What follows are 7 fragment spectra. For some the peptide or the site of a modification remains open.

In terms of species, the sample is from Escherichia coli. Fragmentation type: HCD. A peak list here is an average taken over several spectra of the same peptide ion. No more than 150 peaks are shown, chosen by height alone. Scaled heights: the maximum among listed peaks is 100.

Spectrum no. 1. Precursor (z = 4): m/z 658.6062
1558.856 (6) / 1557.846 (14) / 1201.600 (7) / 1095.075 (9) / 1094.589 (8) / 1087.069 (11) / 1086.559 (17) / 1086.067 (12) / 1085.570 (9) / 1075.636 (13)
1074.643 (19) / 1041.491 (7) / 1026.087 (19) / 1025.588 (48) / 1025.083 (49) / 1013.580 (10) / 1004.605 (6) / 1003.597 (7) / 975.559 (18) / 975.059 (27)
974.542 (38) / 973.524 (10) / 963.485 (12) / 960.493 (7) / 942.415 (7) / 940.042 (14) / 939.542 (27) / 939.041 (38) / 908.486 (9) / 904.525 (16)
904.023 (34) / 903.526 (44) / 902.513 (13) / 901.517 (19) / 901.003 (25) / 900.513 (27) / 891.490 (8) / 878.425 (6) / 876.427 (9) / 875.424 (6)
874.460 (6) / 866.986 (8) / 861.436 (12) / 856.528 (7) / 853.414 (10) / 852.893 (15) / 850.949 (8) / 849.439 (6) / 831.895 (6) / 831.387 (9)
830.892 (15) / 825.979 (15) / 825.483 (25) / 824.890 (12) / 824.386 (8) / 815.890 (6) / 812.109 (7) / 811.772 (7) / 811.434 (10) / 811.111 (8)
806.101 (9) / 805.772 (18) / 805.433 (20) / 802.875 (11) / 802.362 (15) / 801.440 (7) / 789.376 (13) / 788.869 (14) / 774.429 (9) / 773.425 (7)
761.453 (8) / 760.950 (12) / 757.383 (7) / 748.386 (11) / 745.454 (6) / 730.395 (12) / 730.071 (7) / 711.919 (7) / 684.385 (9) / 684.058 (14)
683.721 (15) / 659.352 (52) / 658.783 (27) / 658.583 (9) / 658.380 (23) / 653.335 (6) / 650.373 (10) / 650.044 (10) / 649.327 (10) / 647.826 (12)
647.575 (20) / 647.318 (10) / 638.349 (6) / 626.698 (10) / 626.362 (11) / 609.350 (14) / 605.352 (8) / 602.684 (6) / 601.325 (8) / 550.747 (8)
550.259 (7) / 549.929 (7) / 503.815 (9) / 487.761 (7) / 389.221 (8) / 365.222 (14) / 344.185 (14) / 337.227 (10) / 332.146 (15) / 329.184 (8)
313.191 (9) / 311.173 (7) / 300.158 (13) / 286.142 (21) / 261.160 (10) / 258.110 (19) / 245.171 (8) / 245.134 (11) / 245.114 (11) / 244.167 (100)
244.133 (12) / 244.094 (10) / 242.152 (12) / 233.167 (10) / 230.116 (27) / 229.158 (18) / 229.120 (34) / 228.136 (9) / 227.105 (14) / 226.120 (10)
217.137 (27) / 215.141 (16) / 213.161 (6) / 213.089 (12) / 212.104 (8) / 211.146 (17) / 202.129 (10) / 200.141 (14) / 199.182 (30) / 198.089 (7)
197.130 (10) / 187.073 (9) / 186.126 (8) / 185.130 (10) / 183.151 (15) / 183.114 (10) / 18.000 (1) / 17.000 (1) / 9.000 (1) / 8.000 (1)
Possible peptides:
#1 SIQDYPKPGILFRDVTSLLEDPK	0.90
Intensity explained: 14%
Order not shown by the fragments: S1-I2, Y5-K7, P8-T16, S17-L18, L19-D21, P22-K23
Fragment ions:
m/z 244.167: y2+
m/z 601.325: y5+
m/z 801.440: y7+
m/z 900.513: y16++
m/z 1094.589: y19++
m/z 730.071: y19+++
m/z 811.111: y21+++
m/z 329.184: b3+
m/z 891.490: y16-H2O++
m/z 183.114: b2-H2O+
m/z 311.173: b3-H2O+
m/z 245.171: y2+ isotope
m/z 730.395: y19+++ isotope
m/z 811.434: y21+++ isotope
m/z 811.772: y21+++ 2nd isotope
m/z 812.109: y21+++ 3rd isotope
m/z 901.003: y16++ isotope
m/z 901.517: y16++ 2nd isotope
m/z 1095.075: y19++ isotope

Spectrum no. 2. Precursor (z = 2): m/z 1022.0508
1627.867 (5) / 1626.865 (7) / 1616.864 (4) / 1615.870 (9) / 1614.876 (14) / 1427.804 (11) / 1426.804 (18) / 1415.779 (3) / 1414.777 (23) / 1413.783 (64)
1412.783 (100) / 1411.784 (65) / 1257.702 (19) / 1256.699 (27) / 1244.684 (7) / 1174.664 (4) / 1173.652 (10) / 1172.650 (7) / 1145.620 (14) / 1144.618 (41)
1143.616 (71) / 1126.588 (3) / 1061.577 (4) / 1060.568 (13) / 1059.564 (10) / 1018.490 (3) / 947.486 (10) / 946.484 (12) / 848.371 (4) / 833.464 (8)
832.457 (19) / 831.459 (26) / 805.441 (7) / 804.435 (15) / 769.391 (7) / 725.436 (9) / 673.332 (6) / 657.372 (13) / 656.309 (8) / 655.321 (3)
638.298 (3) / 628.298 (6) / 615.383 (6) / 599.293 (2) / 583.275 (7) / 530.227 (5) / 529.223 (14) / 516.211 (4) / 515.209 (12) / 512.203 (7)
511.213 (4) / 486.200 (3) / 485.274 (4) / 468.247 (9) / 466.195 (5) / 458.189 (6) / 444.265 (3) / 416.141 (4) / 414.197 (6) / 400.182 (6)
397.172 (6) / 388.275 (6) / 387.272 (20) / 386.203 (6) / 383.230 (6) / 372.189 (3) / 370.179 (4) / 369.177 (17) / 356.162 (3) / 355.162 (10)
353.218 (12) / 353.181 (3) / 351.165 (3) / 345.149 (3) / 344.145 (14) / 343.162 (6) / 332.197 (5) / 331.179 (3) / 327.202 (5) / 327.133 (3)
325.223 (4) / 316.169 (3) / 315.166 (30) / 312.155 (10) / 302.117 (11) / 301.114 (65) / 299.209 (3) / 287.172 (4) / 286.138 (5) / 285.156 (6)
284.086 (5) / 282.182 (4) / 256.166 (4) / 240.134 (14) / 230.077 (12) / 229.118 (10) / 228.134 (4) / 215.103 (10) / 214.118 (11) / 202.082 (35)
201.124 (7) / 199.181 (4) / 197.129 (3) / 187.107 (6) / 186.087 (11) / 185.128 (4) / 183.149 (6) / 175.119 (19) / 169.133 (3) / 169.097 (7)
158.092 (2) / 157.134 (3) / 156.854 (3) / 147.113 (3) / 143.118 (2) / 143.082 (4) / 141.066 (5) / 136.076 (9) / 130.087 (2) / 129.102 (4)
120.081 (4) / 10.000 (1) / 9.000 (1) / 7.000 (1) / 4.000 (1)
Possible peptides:
#1 SN[Deamidated]LIGMGILPLEFPQGVTR	0.90
Intensity explained: 25%
Order not shown by the fragments: S1-I4, G5-M6, G7-I8, P10-E12, P14-T18
Fragment ions:
m/z 175.119: y1+
m/z 657.372: y6+
m/z 804.435: y7+
m/z 1143.616: y10+
m/z 1256.699: y11+
m/z 1426.804: y13+
m/z 1614.876: y15+
m/z 158.092: y1-NH3+
m/z 1126.588: y10-NH3+
m/z 468.247: b5-H2O+
m/z 599.293: b6-H2O+
m/z 656.309: b7-H2O+
m/z 769.391: b8-H2O+
m/z 285.156: internal-QGV
m/z 386.203: internal-QGVT
m/z 120.081: F immonium
m/z 805.441: y7+ isotope
m/z 1144.618: y10+ isotope
m/z 1145.620: y10+ 2nd isotope
m/z 1257.702: y11+ isotope
m/z 1427.804: y13+ isotope
m/z 1615.870: y15+ isotope
m/z 1616.864: y15+ 2nd isotope

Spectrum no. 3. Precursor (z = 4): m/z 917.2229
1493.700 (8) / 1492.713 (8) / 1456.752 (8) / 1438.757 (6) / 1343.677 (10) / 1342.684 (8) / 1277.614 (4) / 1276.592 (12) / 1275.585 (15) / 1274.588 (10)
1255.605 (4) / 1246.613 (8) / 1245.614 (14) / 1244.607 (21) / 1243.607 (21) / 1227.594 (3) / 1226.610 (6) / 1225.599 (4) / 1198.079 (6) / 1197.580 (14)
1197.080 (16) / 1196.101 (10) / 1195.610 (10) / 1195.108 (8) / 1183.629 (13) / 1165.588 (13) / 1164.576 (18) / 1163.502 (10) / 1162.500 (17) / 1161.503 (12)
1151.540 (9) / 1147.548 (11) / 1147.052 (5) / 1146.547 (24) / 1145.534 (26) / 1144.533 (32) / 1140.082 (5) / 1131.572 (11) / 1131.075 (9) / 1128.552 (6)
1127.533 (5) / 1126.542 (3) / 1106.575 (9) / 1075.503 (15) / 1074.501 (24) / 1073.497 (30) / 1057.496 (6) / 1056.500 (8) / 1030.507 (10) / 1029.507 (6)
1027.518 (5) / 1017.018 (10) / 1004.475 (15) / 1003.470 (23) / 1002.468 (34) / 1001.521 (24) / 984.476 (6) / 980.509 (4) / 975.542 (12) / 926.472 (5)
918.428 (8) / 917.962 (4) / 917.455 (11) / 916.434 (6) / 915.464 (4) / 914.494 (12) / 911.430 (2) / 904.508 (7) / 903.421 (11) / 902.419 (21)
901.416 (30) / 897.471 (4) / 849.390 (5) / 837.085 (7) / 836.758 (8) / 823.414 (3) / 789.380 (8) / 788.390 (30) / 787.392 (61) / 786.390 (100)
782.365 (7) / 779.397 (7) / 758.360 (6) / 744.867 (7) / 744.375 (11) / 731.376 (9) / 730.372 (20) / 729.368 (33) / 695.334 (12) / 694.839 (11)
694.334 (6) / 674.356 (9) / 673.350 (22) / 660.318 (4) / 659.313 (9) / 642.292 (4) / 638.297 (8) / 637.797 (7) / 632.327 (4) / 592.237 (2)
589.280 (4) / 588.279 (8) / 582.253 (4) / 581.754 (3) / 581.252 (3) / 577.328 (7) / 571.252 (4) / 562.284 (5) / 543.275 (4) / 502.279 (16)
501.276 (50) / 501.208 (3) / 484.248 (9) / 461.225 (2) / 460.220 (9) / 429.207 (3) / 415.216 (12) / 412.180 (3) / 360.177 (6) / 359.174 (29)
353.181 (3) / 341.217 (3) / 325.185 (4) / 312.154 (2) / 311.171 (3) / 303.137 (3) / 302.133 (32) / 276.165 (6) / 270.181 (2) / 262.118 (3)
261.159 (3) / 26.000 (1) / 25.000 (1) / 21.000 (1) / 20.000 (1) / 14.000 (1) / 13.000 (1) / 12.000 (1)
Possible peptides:
#1 SDVLFNFN[Deamidated]KATLKPEGQAALDQLYSQLSNLDPK	0.60
#2 SDVLFN[Deamidated]FNKATLKPEGQAALDQLYSQLSNLDPK	0.30
Positional isomers that this scan does not fully resolve.
Fragment ions, assuming the first:
m/z 673.350: y6+
m/z 914.494: y8+
m/z 1001.521: y9+
m/z 501.276: y9++
m/z 1164.576: y10+
m/z 302.133: b3+
m/z 415.216: b4+
m/z 562.284: b5+
m/z 823.414: b7+
m/z 1017.018: b19++
m/z 1131.075: b21++
m/z 1195.108: b22++
m/z 1027.518: b28+++
m/z 897.471: y8-NH3+
m/z 984.476: y9-NH3+
m/z 659.313: b6-NH3+
m/z 412.180: internal-PEGQ
m/z 303.137: b3+ isotope
m/z 660.318: b6-NH3+ isotope
m/z 674.356: y6+ isotope
m/z 1131.572: b21++ isotope
m/z 1165.588: y10+ isotope
m/z 1195.610: b22++ isotope
m/z 1196.101: b22++ 2nd isotope

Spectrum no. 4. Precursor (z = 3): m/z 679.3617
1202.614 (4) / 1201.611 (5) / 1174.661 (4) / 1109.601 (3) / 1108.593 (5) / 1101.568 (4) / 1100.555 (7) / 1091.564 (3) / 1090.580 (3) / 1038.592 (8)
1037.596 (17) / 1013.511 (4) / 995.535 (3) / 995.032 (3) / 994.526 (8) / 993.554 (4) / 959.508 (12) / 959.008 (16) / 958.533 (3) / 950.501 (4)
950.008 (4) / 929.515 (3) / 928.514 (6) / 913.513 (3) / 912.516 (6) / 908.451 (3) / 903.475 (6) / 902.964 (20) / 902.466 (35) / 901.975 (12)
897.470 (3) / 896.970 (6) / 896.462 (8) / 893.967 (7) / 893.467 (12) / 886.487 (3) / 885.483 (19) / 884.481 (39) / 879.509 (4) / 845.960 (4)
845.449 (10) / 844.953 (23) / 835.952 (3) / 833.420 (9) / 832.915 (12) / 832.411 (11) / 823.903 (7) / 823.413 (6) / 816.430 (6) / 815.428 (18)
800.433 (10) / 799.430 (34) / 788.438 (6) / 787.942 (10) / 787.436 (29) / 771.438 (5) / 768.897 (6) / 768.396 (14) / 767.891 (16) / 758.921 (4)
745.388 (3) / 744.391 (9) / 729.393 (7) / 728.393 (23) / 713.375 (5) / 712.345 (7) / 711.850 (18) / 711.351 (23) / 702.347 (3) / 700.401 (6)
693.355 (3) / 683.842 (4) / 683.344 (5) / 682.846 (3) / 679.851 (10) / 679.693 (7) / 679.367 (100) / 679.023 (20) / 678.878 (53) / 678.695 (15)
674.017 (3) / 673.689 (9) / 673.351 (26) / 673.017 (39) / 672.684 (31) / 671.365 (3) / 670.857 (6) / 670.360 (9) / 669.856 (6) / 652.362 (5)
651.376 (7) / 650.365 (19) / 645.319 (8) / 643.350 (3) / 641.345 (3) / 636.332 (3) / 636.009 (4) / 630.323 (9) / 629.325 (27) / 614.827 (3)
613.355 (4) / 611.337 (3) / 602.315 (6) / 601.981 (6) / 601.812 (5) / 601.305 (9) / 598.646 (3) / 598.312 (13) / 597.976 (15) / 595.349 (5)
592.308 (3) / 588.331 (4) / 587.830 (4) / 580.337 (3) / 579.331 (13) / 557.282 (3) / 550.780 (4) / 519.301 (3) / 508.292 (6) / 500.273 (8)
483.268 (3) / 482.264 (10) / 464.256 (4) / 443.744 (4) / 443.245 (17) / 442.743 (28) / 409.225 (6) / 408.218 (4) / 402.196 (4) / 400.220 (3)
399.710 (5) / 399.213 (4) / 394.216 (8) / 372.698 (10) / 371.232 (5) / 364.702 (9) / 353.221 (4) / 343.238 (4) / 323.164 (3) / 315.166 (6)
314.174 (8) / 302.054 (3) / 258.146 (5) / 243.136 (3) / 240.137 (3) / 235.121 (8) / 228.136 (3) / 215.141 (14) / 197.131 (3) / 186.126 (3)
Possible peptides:
#1 RNM[Oxidation]INVALNN[Deamidated]GTLQHPVK	0.85
Intensity explained: 17%
Order not shown by the fragments: R1-N5, N9-N10, G11-H15, P16-K18
Fragment ions:
m/z 343.238: y3+
m/z 879.509: y8+
m/z 1108.593: y10+
m/z 611.337: y11++
m/z 645.319: b5+
m/z 323.164: b5++
m/z 744.391: b6+
m/z 372.698: b6++
m/z 815.428: b7+
m/z 408.218: b7++
m/z 928.514: b8+
m/z 1090.580: y10-H2O+
m/z 1091.564: y10-NH3+
m/z 399.213: b7-H2O++
m/z 399.710: b7-NH3++
m/z 787.436: a7+
m/z 679.367: precursor+++
m/z 679.693: precursor+++ isotope
m/z 745.388: b6+ isotope
m/z 788.438: a7+ isotope
m/z 816.430: b7+ isotope
m/z 929.515: b8+ isotope
m/z 1109.601: y10+ isotope

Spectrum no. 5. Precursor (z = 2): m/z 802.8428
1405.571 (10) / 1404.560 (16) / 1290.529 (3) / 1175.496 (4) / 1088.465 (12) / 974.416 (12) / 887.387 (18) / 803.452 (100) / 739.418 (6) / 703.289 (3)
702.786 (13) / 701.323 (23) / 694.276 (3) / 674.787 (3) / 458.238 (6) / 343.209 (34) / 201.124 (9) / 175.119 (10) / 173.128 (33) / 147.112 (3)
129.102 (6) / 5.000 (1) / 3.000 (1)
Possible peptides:
#1 SIGGN[Deamidated]SNSGEGGEDPAR	0.99
Intensity explained: 64%
Order not shown by the fragments: S1-I2, G9-E10, G11-E13, P15-A16
Fragment ions:
m/z 175.119: y1+
m/z 343.209: y3+
m/z 458.238: y4+
m/z 701.323: y7+
m/z 887.387: y9+
m/z 974.416: y10+
m/z 1088.465: y11+
m/z 1175.496: y12+
m/z 1290.529: y13+
m/z 1404.560: y15+
m/z 702.786: y15++
m/z 201.124: b2+
m/z 694.276: y15-NH3++
m/z 173.128: a2+
m/z 703.289: y15++ isotope
m/z 1405.571: y15+ isotope

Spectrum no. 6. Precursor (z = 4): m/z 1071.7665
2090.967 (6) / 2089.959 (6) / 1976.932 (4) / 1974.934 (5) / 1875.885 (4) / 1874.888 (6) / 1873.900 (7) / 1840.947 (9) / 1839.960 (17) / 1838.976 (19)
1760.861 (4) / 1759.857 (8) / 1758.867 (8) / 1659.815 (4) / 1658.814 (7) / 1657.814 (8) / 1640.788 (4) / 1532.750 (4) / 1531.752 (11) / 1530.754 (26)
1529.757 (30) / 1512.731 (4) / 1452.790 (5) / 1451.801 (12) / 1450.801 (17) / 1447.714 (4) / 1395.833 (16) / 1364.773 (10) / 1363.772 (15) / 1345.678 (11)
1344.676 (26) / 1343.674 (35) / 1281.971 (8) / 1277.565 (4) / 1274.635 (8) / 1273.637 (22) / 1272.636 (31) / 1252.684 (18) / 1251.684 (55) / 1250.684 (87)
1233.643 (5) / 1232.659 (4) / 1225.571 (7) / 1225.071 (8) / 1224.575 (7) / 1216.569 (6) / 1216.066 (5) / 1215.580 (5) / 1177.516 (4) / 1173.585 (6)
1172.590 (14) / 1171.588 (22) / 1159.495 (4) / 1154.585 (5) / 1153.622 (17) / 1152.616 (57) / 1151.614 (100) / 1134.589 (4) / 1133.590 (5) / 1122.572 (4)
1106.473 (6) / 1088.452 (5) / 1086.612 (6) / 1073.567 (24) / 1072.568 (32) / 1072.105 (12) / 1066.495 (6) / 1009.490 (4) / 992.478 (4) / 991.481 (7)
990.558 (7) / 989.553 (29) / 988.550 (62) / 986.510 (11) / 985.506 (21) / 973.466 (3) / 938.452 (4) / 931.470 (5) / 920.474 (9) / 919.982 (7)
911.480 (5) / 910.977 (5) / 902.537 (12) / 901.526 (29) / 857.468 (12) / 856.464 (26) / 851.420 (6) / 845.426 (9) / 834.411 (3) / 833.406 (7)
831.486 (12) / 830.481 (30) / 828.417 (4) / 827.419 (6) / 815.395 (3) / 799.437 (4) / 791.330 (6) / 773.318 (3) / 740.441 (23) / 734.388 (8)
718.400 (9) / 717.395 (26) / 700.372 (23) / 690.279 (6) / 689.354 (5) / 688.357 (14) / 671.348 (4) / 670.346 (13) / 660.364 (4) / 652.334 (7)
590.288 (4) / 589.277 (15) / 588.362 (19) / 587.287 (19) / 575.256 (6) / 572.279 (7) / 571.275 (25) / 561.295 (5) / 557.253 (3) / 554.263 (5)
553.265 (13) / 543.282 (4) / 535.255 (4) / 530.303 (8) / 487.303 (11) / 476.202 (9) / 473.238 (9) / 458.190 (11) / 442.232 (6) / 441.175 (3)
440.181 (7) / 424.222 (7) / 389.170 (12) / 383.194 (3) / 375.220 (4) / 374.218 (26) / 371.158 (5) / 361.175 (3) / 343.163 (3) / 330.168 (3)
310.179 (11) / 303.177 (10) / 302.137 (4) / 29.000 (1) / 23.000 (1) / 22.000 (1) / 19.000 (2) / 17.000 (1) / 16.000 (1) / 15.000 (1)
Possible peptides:
#1 SGSTAQEIKDSVSYGVVKMNIDTDTQWATWEGVLNYYK	0.90
Intensity explained: 30%
Order not shown by the fragments: S1-K18, M19-I21, Y37-K38
Fragment ions:
m/z 310.179: y2+
m/z 473.238: y3+
m/z 587.287: y4+
m/z 700.372: y5+
m/z 799.437: y6+
m/z 856.464: y7+
m/z 985.506: y8+
m/z 1171.588: y9+
m/z 1272.636: y10+
m/z 1343.674: y11+
m/z 1529.757: y12+
m/z 1657.814: y13+
m/z 1758.867: y14+
m/z 1873.900: y15+
m/z 1974.934: y16+
m/z 2089.959: y17+
m/z 1224.575: y20++
m/z 1512.731: y12-NH3+
m/z 1640.788: y13-NH3+
m/z 1216.066: y20-NH3++
m/z 302.137: internal-DSV
m/z 330.168: internal-IDT
m/z 343.163: internal-NID
m/z 389.170: internal-DSVS
m/z 441.175: internal-NYY
m/z 442.232: internal-AQEI
m/z 554.263: internal-LNYY
m/z 857.468: y7+ isotope
m/z 986.510: y8+ isotope
m/z 1172.590: y9+ isotope
m/z 1173.585: y9+ 2nd isotope
m/z 1216.569: y20-NH3++ isotope
m/z 1225.071: y20++ isotope
m/z 1225.571: y20++ 2nd isotope
m/z 1273.637: y10+ isotope
m/z 1274.635: y10+ 2nd isotope
m/z 1344.676: y11+ isotope
m/z 1345.678: y11+ 2nd isotope
m/z 1530.754: y12+ isotope
m/z 1531.752: y12+ 2nd isotope
m/z 1532.750: y12+ 3rd isotope
m/z 1658.814: y13+ isotope
m/z 1659.815: y13+ 2nd isotope
m/z 1759.857: y14+ isotope
m/z 1760.861: y14+ 2nd isotope
m/z 1874.888: y15+ isotope
m/z 1875.885: y15+ 2nd isotope
m/z 2090.967: y17+ isotope

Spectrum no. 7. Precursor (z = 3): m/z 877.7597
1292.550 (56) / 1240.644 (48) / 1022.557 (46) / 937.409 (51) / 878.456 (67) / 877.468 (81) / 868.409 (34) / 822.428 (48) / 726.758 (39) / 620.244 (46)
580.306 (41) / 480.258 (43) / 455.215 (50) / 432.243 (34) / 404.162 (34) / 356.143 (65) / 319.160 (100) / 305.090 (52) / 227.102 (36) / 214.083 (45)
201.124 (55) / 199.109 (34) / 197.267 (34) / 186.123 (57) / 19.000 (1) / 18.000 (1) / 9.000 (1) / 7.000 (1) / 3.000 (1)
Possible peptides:
#1 SC[Carbamidomethyl]GVSFLDAPEEVFATVLNYLGKD	0.90
Intensity explained: 68%
Order not shown by the fragments: S1-G3, S5-A9, P10-E12, F14-A15, T16-V17, L18-Y20, G22-D24
Fragment ions:
m/z 319.160: y3+
m/z 432.243: y4+
m/z 822.428: y7+
m/z 1022.557: y9+
m/z 1240.644: y11+
m/z 305.090: b3+
m/z 404.162: b4+
m/z 937.409: b9+
m/z 1292.550: b12+
m/z 620.244: b6-H2O+
m/z 186.123: internal-GK
m/z 199.109: internal-PE-CO
m/z 201.124: internal-TV
m/z 227.102: internal-PE
m/z 356.143: internal-PEE
m/z 455.215: internal-PEEV